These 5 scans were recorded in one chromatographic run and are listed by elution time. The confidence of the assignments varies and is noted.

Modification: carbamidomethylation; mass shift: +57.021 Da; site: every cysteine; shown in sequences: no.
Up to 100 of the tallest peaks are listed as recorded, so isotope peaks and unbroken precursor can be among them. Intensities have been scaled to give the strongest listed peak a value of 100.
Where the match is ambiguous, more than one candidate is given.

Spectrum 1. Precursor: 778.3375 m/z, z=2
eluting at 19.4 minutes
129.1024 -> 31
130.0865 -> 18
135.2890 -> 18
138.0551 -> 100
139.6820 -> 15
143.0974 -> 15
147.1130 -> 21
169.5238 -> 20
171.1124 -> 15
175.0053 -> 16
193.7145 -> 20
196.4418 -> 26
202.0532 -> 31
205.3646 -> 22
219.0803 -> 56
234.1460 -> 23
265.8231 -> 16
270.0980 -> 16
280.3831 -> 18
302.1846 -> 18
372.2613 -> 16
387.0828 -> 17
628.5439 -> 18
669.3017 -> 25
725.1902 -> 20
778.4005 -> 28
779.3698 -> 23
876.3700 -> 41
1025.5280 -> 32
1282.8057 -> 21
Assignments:
mz,ion
129.1024,y(1)-H2O
130.0865,y(1)-NH3
147.1130,y(1)
219.0803,b(2)
234.1460,y(2)
669.3017,y(12)++
876.3700,y(8)
Candidate: AM(ox)IGYQSHDDTSSK
How sure: 90%
Lower-ranked matches: -

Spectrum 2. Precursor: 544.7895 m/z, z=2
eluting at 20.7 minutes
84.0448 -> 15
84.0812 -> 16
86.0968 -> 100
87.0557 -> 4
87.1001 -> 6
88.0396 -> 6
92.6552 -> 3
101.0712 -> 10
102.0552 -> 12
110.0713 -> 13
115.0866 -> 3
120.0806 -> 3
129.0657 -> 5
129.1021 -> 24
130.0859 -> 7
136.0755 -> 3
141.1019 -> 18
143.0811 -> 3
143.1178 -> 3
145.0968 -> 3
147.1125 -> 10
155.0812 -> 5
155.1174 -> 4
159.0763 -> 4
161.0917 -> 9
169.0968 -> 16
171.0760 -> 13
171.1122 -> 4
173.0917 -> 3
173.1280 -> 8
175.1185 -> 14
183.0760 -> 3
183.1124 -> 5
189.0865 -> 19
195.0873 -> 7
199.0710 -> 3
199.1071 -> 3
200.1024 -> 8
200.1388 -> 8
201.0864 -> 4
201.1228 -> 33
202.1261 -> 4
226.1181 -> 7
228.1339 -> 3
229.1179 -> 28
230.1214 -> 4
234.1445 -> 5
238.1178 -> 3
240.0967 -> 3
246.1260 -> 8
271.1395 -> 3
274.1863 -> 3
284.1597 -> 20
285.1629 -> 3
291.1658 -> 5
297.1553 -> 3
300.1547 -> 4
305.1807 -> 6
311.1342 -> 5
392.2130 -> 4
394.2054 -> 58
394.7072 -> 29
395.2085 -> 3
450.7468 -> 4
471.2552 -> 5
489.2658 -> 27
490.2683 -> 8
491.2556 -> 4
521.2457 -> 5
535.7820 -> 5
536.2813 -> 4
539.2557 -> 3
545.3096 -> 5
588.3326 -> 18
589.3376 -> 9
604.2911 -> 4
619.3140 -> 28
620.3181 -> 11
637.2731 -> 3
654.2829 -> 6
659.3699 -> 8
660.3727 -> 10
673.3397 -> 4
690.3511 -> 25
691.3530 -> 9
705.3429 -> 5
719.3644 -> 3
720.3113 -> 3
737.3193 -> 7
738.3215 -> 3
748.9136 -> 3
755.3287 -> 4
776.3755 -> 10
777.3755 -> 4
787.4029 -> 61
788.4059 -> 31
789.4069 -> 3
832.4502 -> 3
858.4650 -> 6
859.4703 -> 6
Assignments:
mz,ion
84.0448,imm Q-NH3
86.0968,imm L/I
87.1001,imm L/I isotope
101.0712,imm Q
129.0657,int AG
141.1019,int PA-CO
161.0917,a(2)
169.0968,int PA
171.0760,b(2)-H2O
173.1280,int SL-CO
175.1185,y(1)
183.1124,int SL-H2O
189.0865,b(2)
200.1024,int AQ
201.1228,int SL
202.1261,int SL isotope
226.1181,int PAG
284.1597,b(3)-H2O
285.1629,b(3)-H2O isotope
297.1553,int PAGA
394.2054,y(8)++
394.7072,y(8)++ isotope
395.2085,y(8)++ 2nd isotope
450.7468,y(9)++
491.2556,y(4)
535.7820,precursor-H2O++
536.2813,precursor-H2O++ isotope
619.3140,y(6)
620.3181,y(6) isotope
690.3511,y(7)
691.3530,y(7) isotope
787.4029,y(8)
788.4059,y(8) isotope
789.4069,y(8) 2nd isotope
Candidate: TSLPAGAQSTR
How sure: 99%
Lower-ranked matches: -

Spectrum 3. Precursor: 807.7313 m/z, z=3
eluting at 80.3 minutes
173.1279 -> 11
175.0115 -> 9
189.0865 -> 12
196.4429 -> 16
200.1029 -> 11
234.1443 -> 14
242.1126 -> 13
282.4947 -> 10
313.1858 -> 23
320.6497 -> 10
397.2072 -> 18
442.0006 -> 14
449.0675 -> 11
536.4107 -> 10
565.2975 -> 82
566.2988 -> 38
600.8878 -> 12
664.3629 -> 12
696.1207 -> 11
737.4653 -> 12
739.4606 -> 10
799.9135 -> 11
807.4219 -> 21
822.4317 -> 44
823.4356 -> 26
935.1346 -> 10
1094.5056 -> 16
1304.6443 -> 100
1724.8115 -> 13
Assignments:
mz,ion
189.0865,b(2)
234.1443,y(2)
242.1126,b(3)-H2O
397.2072,y(3)
565.2975,y(5)
566.2988,y(5) isotope
664.3629,y(6)
822.4317,y(8)
823.4356,y(8) isotope
Candidate: TSAGSQSSFLGSSTTTVGTVPAYSK
How sure: 90%
Lower-ranked matches: -

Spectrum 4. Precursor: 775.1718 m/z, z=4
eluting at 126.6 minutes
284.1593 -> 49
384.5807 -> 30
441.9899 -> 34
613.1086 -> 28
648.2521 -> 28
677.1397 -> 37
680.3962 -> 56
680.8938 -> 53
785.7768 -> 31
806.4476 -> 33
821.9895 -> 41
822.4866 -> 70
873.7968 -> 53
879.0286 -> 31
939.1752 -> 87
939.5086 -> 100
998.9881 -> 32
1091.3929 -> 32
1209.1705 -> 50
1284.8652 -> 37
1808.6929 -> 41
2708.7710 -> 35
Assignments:
mz,ion
284.1593,b(3)
680.3962,y(12)++
680.8938,y(12)++ isotope
821.9895,y(15)++
822.4866,y(15)++ isotope
Candidate: SPVPVSDYLSCHLALVPAHAIVTRPEIR
How sure: 60%
Lower-ranked matches: -

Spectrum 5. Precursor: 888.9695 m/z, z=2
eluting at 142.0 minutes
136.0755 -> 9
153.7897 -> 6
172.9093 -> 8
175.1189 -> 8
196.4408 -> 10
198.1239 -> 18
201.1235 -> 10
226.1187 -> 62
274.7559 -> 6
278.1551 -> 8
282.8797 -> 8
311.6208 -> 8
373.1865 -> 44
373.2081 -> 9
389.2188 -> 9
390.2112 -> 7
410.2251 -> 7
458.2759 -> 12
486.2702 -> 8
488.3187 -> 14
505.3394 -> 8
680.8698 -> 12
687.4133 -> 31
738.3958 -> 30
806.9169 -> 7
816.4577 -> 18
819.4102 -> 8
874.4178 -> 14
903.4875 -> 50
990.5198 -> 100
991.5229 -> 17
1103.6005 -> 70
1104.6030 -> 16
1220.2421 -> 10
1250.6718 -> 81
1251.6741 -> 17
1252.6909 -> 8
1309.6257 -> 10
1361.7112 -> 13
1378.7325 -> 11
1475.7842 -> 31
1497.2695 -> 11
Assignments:
mz,ion
175.1189,y(1)
198.1239,int PQ-CO
201.1235,int LS
226.1187,int PQ
373.1865,int PQF
389.2188,int QFL
486.2702,int PQFL
488.3187,y(4)
680.8698,y(12)-H2O++
687.4133,y(6)
738.3958,y(13)++
816.4577,y(7)
903.4875,y(8)
990.5198,y(9)
991.5229,y(9) isotope
1103.6005,y(10)
1104.6030,y(10) isotope
1250.6718,y(11)
1251.6741,y(11) isotope
1361.7112,y(12)-NH3
1378.7325,y(12)
1475.7842,y(13)
Candidate: LGMPQFLSSEAQSLLR
How sure: 99%
Lower-ranked matches: -

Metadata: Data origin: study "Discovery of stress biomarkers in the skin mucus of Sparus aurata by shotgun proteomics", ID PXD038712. The specimen is from Sparus aurata. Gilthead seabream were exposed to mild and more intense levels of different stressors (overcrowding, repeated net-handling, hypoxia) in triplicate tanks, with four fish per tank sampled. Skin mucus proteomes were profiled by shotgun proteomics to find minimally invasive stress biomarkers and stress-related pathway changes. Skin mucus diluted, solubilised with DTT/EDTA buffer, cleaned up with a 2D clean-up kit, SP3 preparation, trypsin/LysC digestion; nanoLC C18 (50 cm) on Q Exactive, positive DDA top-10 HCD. Conditions of this sample: material: skin mucus; treatment: hypoxia. Proteins were digested with trypsin. Data acquired on Q Exactive.